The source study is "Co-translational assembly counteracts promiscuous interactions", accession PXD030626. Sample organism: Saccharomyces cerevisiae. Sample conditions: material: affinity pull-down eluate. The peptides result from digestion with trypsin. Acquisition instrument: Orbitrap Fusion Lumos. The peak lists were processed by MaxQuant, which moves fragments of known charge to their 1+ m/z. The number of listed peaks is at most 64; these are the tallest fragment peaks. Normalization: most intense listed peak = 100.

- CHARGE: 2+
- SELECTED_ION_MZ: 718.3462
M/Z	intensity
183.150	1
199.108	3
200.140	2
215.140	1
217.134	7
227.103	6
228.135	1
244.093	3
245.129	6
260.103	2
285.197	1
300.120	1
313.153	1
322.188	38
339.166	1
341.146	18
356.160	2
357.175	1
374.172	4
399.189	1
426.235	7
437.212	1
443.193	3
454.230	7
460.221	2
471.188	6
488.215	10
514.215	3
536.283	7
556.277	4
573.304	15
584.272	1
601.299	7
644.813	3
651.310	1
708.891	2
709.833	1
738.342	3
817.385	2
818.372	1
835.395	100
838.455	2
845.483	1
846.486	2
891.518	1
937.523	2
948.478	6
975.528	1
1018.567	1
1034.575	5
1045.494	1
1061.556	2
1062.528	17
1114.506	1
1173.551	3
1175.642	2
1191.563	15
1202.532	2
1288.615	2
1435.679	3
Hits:
1. FPENIPSDVDFR (99%)
Protein match: Pescadillo homolog (NOP7, P53261) | Residues: 205-216 | Organism: Saccharomyces cerevisiae
Assigned peaks: 322.19 = y2 +FR | 437.21 = y3 +D | 536.28 = y4 +V | 651.31 = y5 +D | 738.34 = y6 +S | 835.40 = y7 +P | 948.48 = y8 +I | 1062.53 = y9 +N | 1191.56 = y10 +E | 1288.62 = y11 +P | 644.81 = y11^2+ | 245.13 = b2 +FP | 374.17 = b3 +E | 488.22 = b4 +N | 601.30 = b5 +I | 1114.51 = b10 | 817.39 = y7-18 | 818.37 = y7-17 | 1045.49 = y9-17 | 1173.55 = y10-18 | 356.16 = b3-18 | 471.19 = b4-17 | 584.27 = b5-17 | 217.13 = a2 | 460.22 = a4 | 573.30 = a5 | 709.83 = parent-17^2+ | 1435.68 = parent | 199.11 = internal PE-28 | 200.14 = internal NI-28 | 227.10 = internal PE | 228.14 = internal NI | 244.09 = internal EN | 300.12 = internal PSD | 339.17 = internal ENI-18 | 341.15 = internal PEN | 357.18 = internal ENI | 399.19 = internal PSDV | 454.23 = internal PENI | 514.22 = internal PSDVD